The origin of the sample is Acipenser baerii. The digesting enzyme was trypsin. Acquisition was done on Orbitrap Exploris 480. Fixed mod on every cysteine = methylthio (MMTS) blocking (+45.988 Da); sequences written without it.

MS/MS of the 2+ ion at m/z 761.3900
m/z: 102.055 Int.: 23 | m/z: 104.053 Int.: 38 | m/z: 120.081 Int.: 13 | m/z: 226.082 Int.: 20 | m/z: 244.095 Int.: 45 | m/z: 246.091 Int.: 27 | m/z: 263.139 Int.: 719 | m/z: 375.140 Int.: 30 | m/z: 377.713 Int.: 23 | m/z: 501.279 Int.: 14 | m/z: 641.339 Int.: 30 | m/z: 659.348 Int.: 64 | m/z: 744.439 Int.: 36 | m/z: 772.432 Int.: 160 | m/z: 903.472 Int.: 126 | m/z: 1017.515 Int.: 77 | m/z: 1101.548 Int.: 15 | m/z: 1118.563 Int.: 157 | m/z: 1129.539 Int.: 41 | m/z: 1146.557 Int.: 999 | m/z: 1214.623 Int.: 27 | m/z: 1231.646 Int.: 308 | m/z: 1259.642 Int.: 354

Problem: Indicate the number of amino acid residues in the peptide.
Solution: Residues: 14.

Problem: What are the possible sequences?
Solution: RSSGLASIMNEIPF 99%

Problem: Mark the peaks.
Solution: 102.055 imm. E, 104.053 imm. M, 120.081 imm. F, 226.082 int. NE-H2O, 244.095 int. NE, 246.091 int. MN, 263.139 y2, 377.713 b8-H2O++, 501.279 b5, 641.339 b7-H2O, 659.348 b7, 744.439 a8, 772.432 b8, 903.472 b9, 1017.515 b10, 1118.563 a11, 1129.539 b11-NH3, 1146.557 b11, 1231.646 a12, 1259.642 b12

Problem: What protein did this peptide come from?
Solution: Vitellogenin (EOD39_13742, A0A662YPA3, Acipenser ruthenus), residues 1238 to 1251.

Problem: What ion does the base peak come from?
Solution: Assignment for m/z 1146.557: b11, i.e. the first 11 residues (RSSGLASIMNE), charge 1+.

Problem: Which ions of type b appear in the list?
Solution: b5, b7, b8, b9, b10, b11 and b12.